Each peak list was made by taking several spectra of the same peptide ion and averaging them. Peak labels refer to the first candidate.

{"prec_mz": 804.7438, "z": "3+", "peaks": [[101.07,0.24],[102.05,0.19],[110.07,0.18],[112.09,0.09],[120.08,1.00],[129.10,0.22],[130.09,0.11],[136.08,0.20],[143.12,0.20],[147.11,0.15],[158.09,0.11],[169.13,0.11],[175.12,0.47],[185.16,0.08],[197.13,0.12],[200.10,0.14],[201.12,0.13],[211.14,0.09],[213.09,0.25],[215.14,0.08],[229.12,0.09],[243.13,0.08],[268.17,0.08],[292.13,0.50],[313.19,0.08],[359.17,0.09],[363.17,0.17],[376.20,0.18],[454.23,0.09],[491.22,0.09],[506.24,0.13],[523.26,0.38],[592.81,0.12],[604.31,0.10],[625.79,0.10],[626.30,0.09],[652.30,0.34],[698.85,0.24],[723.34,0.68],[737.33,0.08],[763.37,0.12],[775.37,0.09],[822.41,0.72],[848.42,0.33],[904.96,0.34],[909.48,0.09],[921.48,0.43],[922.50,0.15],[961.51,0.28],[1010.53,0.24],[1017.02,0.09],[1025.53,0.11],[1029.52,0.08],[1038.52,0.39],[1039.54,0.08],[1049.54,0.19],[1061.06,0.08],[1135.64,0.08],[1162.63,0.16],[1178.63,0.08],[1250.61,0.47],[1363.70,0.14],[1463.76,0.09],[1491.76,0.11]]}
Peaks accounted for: 175.12 y1; 376.20 y4; 523.26 y5; 652.30 y6; 723.34 y7; 822.41 y8; 921.48 y9; 1049.54 y10; 1162.63 y11; 763.37 y14++; 848.42 y16++; 904.96 y17++; 961.51 y18++; 1025.53 y19++; 1061.06 y20++; 292.13 b3; 363.17 b4; 491.22 b5; 604.31 b6; 1038.52 b10; 1250.61 b12; 1363.70 b13; 1491.76 b14; 158.09 y1-NH3; 359.17 y4-NH3; 506.24 y5-NH3; 1017.02 y19-NH3++; 1010.53 a10; 1463.76 a14; 200.10 internal AQ; 201.12 internal DL-CO; 213.09 internal PD; 229.12 internal DL; 313.19 internal AQL; 454.23 internal PDLQ; 101.07 imm. Q; 102.05 imm. E; 112.09 imm. R-NH3; 120.08 imm. F; 1039.54 b10 iso1
Suggested sequence: SGFAQLLGLEPDLQVVAEFGSGR and a sodium ion in place of a proton (+21.982 Da), position not fixed by the fragments
Conf.: 0.99
Protein match: Transcriptional regulatory protein UhpA (uhpA, P0AGA6)

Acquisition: The sample is from Escherichia coli. The method of fragmentation was HCD.